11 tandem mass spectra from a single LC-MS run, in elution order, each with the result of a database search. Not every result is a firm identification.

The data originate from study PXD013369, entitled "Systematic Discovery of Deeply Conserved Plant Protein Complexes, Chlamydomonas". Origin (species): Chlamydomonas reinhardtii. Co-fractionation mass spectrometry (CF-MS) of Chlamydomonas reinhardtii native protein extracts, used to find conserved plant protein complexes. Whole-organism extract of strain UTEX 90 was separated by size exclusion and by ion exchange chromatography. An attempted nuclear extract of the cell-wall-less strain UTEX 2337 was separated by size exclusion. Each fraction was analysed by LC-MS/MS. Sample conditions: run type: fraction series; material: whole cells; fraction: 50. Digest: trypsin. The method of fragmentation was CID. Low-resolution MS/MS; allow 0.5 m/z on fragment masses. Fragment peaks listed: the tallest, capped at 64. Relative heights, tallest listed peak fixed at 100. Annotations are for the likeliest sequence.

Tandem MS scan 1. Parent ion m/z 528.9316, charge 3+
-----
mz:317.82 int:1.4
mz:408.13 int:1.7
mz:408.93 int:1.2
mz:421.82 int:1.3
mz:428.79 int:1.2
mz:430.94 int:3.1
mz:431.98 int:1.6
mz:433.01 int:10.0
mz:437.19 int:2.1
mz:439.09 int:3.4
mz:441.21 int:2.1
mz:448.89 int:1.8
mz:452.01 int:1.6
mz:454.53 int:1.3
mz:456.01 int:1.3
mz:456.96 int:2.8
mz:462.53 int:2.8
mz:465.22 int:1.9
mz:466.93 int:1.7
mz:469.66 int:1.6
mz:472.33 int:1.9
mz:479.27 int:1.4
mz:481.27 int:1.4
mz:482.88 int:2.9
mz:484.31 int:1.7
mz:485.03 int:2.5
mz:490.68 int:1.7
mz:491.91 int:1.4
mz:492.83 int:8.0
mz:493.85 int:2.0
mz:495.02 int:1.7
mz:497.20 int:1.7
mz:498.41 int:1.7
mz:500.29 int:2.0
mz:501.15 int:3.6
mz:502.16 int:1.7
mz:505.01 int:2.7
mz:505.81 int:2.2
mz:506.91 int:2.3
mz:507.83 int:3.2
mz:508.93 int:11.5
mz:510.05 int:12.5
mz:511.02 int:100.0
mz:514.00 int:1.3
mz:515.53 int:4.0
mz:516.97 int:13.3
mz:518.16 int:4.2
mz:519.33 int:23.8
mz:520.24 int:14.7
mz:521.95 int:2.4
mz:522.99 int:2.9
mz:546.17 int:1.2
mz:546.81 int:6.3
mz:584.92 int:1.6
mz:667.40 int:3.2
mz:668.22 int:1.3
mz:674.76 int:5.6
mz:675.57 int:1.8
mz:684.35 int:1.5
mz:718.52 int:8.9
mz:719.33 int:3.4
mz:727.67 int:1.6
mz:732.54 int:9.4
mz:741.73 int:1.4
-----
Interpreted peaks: none
First choice: unassigned
Neutral mass: 1583.773 Da

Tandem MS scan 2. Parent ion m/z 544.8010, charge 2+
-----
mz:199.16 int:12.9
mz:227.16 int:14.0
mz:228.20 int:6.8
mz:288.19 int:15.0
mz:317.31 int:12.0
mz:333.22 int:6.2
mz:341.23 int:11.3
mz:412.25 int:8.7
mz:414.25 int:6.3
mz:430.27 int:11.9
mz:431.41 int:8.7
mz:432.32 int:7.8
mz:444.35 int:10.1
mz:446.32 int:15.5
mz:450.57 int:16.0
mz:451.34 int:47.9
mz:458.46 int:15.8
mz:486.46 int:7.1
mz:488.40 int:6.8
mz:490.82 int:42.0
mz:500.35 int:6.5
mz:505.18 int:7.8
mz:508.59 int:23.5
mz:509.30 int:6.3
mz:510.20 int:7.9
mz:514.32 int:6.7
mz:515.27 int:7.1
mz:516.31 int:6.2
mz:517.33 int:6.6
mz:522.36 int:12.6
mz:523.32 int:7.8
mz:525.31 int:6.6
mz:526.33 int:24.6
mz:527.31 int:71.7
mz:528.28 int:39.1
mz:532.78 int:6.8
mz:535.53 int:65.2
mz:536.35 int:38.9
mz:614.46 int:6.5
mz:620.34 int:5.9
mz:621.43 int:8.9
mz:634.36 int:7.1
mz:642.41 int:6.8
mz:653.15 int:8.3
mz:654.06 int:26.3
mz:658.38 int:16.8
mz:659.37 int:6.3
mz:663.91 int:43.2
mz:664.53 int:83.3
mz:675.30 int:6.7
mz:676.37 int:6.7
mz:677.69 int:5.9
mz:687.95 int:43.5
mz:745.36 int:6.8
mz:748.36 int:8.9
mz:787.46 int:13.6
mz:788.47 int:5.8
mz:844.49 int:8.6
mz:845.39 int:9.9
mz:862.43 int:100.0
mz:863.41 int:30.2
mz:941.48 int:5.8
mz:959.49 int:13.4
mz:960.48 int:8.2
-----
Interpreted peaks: y(3) 333.22, y(6) 634.36, y(7) 748.36, y(8) 862.43, y(9)^2 488.40, b(2) 227.16, b(3) 341.23, y(4)-H2O 414.25, y(8)-H2O 844.49, y(8)-NH3 845.39, b(5)-NH3 525.31, a(2) 199.16, a(5) 514.32, precursor-H2O^2 535.53, y(8)+i 863.41
First choice: IINNSDVSVK
Confidence: 0.85
Alternative assignments: anything else [0.15]
PTMs: none; Calculated monoisotopic mass: 1087.5873 Da; Neutral mass: 1087.587 Da

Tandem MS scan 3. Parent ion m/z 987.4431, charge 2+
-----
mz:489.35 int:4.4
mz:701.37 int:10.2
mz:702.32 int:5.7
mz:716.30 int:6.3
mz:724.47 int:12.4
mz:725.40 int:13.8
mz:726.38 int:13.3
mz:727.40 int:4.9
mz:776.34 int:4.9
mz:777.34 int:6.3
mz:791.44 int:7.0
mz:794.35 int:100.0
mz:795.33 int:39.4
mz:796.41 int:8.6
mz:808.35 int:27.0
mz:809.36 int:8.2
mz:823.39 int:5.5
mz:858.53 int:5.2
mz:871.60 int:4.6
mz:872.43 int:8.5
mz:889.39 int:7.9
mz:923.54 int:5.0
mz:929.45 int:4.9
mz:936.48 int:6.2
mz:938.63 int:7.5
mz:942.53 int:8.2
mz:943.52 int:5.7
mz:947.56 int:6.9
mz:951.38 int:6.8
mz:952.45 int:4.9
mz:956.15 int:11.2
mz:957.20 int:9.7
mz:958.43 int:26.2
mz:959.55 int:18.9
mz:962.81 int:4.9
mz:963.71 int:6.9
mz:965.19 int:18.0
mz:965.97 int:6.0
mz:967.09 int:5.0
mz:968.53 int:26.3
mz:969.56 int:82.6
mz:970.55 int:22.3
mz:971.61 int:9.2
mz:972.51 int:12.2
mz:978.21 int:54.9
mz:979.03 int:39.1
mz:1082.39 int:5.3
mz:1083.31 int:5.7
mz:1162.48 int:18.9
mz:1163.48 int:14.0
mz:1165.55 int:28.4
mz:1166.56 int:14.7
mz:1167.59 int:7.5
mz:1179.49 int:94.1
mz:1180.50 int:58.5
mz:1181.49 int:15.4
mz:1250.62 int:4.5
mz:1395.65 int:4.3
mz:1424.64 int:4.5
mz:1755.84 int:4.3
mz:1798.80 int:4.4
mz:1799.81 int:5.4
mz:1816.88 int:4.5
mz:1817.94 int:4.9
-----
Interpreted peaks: none
First choice: unknown
Neutral mass: 1972.872 Da

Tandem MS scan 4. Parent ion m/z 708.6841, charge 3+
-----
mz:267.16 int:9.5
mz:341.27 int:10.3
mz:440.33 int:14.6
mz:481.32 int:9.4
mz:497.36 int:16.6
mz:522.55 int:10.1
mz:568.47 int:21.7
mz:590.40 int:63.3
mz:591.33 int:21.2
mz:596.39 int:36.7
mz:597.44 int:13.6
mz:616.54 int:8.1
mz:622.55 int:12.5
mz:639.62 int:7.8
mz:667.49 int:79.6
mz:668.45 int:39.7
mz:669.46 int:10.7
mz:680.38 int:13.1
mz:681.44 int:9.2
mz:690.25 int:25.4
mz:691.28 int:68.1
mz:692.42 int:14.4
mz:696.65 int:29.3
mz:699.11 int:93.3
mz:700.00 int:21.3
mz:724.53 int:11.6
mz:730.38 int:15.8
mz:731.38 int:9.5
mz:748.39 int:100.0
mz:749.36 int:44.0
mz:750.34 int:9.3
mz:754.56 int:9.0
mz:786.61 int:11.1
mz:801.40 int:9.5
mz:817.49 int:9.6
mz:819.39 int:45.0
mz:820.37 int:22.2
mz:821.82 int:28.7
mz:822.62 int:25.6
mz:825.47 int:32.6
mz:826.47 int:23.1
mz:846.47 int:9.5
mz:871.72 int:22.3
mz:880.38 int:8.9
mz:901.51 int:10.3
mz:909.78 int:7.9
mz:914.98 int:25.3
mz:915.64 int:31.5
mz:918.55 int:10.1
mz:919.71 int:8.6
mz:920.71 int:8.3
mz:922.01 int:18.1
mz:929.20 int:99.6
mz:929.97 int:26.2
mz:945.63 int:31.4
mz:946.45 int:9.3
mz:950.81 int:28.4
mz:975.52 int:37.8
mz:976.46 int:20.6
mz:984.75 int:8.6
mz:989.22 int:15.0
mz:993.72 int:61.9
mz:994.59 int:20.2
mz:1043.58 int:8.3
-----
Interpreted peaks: none
First choice: no confident match
Neutral mass: 2123.030 Da

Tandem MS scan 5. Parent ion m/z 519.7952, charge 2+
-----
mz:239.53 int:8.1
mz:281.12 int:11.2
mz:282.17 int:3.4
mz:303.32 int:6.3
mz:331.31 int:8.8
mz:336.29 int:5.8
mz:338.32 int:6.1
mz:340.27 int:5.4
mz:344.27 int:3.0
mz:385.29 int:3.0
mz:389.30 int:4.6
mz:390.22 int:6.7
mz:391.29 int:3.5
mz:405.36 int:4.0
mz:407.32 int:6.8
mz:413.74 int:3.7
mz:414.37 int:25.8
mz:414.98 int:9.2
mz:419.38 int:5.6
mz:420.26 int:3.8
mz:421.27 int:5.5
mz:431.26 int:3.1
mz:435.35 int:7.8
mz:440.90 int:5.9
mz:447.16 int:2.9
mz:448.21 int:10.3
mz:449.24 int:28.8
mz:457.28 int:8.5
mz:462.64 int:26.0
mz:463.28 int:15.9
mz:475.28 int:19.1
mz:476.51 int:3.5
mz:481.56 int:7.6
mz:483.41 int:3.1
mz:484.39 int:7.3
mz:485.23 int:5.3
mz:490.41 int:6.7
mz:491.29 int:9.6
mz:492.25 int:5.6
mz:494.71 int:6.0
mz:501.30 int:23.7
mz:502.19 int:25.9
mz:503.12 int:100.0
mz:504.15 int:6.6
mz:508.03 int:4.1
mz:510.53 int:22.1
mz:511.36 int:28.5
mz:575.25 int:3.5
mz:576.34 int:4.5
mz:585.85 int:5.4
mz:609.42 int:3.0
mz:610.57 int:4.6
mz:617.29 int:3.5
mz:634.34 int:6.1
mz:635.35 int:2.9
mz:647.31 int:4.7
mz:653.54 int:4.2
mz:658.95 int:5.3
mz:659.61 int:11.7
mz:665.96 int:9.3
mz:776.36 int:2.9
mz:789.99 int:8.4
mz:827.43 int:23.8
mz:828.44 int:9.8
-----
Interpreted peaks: y(3) 390.22, y(4) 503.12, b(4) 435.35, y(4)+i 504.15
First choice: TVSFTLKDK
Confidence: 0.45
Alternative assignments: anything else [0.55]
Neutral mass: 1037.576 Da

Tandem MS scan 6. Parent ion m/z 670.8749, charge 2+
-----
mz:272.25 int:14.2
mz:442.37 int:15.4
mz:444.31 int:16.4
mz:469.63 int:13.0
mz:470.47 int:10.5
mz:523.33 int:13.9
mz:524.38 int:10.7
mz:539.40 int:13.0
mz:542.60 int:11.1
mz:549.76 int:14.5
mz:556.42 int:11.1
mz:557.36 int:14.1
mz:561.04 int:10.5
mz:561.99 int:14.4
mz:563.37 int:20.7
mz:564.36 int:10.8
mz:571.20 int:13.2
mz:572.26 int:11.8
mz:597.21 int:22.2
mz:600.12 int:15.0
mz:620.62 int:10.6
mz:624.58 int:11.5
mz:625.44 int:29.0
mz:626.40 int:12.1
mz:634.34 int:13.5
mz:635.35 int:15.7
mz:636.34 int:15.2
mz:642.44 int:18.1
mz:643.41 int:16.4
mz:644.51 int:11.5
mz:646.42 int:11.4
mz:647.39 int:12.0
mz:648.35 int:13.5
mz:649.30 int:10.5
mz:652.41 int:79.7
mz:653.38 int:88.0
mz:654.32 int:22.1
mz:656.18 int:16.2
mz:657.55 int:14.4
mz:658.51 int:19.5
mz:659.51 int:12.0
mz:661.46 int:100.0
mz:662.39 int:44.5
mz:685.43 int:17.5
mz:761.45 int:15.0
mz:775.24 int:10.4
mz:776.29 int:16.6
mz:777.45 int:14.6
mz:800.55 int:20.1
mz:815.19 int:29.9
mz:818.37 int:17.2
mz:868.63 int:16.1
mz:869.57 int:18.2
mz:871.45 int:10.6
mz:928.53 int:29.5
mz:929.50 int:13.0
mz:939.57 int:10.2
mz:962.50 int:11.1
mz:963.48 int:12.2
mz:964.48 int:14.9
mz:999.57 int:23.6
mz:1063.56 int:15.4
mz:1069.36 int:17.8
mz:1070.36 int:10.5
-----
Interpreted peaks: y(6) 685.43, y(7) 800.55, y(8) 871.45, y(9) 928.53, y(10) 999.57, b(6)-H2O 523.33, b(11)-H2O 1063.56, a(5) 442.37, precursor-H2O^2 661.46, y(9)+i 929.50
First choice: ELVAGADPTLNIK
Confidence: 0.90
PTMs: none; Calculated monoisotopic mass: 1339.7347 Da; Neutral mass: 1339.735 Da

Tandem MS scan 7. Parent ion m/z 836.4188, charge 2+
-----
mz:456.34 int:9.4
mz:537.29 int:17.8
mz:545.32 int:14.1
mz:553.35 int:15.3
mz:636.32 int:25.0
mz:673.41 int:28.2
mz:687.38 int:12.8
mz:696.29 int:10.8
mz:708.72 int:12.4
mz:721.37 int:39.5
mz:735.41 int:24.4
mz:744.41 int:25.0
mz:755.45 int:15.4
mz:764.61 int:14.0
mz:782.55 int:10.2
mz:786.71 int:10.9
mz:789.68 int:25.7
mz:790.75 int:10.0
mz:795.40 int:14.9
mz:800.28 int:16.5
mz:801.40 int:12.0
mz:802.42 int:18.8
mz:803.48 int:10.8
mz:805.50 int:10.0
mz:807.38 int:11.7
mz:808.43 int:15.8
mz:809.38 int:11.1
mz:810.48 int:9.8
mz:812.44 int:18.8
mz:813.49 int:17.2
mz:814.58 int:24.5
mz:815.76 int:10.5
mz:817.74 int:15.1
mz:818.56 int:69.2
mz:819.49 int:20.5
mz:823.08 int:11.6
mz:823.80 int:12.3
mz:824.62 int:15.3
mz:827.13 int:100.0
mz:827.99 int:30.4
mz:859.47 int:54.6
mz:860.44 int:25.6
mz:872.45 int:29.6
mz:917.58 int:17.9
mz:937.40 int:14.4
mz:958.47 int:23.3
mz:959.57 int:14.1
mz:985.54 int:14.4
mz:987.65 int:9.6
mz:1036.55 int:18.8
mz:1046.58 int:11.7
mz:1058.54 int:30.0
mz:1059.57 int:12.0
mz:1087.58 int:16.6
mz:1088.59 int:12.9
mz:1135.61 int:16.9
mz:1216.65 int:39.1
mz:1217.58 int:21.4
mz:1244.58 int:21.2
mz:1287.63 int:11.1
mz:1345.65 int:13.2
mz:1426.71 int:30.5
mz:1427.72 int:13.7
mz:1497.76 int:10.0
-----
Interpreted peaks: none
First choice: no confident match
Neutral mass: 1670.823 Da

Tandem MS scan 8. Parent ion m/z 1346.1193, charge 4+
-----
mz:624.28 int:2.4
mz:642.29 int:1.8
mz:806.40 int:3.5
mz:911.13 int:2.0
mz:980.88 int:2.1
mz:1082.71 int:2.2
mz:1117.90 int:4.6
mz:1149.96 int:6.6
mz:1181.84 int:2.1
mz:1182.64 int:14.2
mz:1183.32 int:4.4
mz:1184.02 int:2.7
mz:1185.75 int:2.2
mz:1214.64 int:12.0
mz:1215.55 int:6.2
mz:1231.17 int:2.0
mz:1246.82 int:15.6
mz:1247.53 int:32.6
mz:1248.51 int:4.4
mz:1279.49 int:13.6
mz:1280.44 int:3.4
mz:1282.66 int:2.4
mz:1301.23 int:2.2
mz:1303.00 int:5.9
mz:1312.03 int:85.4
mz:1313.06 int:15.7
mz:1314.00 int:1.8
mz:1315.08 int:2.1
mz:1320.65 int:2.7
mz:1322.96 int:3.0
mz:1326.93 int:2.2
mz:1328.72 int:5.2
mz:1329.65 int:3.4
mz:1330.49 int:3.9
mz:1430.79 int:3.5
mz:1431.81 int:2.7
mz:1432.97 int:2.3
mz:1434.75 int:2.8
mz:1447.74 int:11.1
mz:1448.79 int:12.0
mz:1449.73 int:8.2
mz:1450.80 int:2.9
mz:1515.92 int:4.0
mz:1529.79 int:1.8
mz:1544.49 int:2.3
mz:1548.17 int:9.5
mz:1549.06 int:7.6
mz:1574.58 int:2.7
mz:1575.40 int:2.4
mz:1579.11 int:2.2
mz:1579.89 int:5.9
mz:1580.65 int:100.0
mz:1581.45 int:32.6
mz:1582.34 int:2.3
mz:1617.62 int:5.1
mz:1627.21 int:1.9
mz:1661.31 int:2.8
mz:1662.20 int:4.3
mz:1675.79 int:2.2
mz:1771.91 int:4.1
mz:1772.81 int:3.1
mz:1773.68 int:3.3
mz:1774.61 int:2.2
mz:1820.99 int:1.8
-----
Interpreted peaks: none
First choice: unidentified
Neutral mass: 5380.448 Da

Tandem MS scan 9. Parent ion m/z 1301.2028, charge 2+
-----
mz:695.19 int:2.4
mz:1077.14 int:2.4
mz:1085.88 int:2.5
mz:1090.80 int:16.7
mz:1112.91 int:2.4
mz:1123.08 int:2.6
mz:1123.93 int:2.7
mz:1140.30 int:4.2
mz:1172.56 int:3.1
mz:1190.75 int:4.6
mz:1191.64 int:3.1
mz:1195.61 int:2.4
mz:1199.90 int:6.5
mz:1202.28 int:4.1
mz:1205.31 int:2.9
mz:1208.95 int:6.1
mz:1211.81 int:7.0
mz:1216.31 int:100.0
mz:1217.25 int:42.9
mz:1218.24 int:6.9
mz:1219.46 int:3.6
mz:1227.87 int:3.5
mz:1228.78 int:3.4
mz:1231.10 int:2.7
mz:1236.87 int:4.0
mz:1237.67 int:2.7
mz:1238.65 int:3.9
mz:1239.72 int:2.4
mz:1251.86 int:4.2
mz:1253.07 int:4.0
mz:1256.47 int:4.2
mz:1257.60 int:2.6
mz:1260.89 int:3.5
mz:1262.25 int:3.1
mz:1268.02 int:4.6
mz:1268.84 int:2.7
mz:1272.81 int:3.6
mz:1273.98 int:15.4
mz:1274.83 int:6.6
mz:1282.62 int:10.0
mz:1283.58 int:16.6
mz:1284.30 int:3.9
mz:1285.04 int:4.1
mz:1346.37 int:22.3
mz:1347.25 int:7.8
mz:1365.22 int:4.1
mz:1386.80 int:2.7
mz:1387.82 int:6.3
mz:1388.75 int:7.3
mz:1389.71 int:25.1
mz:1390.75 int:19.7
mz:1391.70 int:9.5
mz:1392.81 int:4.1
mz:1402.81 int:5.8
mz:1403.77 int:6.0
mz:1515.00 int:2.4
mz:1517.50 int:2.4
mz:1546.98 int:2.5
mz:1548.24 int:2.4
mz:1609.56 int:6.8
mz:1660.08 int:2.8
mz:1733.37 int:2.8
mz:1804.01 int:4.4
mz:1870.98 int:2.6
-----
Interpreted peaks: y(14) 1402.81, y(18) 1870.98, y(21)^2 1090.80, y(22)^2 1140.30, y(14)+i 1403.77
First choice: ANHVPVIAQLRPGIVELSSGADTEK
Confidence: 0.65
Alternative assignments: anything else [0.35]
Neutral mass: 2600.391 Da

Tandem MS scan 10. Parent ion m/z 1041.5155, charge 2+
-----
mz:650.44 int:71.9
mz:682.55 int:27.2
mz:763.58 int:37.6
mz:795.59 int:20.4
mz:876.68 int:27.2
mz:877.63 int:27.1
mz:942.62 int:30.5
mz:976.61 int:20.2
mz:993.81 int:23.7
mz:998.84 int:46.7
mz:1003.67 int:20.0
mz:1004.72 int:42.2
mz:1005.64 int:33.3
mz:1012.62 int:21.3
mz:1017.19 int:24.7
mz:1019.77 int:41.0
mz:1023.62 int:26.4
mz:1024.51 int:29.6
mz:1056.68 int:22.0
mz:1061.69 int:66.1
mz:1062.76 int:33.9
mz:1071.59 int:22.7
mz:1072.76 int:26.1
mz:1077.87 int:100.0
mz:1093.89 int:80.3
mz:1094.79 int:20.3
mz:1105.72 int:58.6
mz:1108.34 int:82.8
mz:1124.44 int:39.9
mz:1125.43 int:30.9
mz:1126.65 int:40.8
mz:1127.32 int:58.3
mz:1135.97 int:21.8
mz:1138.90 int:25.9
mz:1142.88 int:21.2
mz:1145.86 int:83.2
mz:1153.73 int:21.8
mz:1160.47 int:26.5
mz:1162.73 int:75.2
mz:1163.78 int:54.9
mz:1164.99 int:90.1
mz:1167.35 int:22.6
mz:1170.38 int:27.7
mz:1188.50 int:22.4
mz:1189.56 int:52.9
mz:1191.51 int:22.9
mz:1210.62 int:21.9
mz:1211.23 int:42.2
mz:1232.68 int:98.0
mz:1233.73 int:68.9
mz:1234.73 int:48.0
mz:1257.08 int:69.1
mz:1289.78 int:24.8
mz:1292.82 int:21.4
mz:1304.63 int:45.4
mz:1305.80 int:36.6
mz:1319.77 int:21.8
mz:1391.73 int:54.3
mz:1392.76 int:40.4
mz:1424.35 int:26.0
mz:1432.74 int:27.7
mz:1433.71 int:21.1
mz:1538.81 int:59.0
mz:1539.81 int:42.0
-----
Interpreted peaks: y(6) 650.44, y(7) 763.58, y(8) 876.68, y(9) 1004.72, y(10) 1061.69, y(11) 1162.73, y(12) 1233.73, y(13) 1304.63, y(14) 1391.73, y(15) 1538.81, b(15) 1319.77, b(16) 1432.74, b(12)-H2O 1003.67, b(14)-H2O 1188.50, y(9)+i 1005.64, y(10)+i 1062.76, y(11)+i 1163.78, y(12)+i 1234.73, y(13)+i 1305.80, y(14)+i 1392.76, b(16)+i 1433.71, y(15)+i 1539.81
First choice: GDSGGGIFSAATGQLLGMMVGR
Confidence: 0.90
PTMs: none; Calculated monoisotopic mass: 2081.0034 Da; Neutral mass: 2081.016 Da

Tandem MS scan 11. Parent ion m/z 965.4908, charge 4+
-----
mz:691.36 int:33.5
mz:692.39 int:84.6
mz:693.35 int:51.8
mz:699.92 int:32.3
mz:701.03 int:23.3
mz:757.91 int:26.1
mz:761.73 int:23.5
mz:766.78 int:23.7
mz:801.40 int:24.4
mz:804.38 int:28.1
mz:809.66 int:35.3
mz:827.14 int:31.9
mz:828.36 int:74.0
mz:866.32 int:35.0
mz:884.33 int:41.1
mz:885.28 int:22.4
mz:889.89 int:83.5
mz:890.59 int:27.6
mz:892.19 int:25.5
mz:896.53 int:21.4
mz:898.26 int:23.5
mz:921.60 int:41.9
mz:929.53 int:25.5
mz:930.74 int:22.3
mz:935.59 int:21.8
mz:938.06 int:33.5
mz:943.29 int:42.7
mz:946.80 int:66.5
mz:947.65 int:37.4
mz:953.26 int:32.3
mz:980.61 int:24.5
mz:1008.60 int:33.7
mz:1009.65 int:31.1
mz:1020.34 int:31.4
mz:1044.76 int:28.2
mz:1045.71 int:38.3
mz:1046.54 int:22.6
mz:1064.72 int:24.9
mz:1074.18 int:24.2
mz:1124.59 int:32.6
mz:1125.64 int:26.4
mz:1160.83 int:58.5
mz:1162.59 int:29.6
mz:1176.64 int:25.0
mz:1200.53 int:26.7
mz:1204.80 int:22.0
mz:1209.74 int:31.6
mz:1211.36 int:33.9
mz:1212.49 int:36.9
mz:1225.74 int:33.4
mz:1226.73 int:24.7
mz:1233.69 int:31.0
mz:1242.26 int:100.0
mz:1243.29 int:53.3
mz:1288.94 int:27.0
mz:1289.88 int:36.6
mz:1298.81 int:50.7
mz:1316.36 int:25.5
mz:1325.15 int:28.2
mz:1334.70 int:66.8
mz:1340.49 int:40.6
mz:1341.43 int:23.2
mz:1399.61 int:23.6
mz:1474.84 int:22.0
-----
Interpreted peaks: none
First choice: no peptide assigned
Neutral mass: 3857.934 Da